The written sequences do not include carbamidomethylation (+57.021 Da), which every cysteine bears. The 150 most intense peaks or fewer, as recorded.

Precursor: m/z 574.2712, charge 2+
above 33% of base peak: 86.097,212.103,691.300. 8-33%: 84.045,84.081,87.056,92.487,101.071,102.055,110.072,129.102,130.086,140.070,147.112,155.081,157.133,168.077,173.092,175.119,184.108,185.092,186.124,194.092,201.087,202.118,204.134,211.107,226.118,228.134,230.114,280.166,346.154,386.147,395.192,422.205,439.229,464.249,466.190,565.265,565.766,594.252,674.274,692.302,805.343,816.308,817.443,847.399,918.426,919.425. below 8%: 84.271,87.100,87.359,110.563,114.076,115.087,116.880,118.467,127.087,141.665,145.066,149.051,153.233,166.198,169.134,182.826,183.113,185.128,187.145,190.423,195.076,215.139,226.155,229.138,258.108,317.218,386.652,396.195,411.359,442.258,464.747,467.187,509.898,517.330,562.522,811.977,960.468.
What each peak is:
ion	m/z
y1 +R	175.119
y3 +MC	466.190
y4 +Q	594.252
y5 +P	691.300
y5(2+)	346.154
y6 +N	805.343
y7 +L	918.426
b2 +QT	230.114
y5-17	674.274
b2-18	212.103
b4-18	439.229
a1	101.071
a2	202.118
precursor-18(2+)	565.265
int. TL-28	187.145
int. TL	215.139
int. PQ	226.118
int. LN	228.134
immonium Q-17	84.045
immonium L/I	86.097
immonium N	87.056
immonium L/I+i	87.100
precursor-18(2+)+i	565.766
y5+i	692.302
y7+i	919.425
Plausible peptides:
  QTLNPQMCR | 99%
PTMs: only the fixed ones
Monoisotopic mass: 1146.5274 Da
Explained intensity: 49%
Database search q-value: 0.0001
Taxon: Sparus aurata
Residues the ladder does not order: Q1-T2, M7-C8

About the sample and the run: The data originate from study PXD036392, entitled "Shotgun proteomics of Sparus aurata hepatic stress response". Organism: Sparus aurata. Label-free shotgun proteomics of gilthead seabream liver to characterise the hepatic stress response. Three separate trials (overcrowding, repeated net handling with air exposure, and hypoxia) each compared a control group with a challenged group in triplicate tanks, with two fish sampled per tank. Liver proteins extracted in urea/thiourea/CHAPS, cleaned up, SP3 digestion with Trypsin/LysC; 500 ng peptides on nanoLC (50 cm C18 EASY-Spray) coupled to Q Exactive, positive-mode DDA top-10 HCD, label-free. Sample details: material: liver; trial: net handling; time: 45 days. The proteins were cleaved with trypsin. Source instrument: Q Exactive.